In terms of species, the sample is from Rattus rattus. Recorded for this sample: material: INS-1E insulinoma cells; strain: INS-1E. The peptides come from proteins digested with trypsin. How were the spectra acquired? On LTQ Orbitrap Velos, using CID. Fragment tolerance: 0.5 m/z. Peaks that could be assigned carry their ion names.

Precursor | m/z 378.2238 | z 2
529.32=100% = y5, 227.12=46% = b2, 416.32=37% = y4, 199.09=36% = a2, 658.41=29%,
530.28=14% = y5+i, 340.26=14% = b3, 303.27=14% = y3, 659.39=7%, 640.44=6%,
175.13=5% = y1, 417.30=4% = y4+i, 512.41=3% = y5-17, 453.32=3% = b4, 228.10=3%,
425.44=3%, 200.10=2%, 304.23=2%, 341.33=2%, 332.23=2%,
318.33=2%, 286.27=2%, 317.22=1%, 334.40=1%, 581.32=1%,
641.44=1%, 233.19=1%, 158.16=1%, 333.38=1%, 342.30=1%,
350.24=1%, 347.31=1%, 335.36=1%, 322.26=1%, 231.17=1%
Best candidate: (+42.01)-SPLLGAR (weak); or (+42.01)-SPILGAR (weak)
I/L variants: identical fragment masses.
Neutral mass: 754.433 Da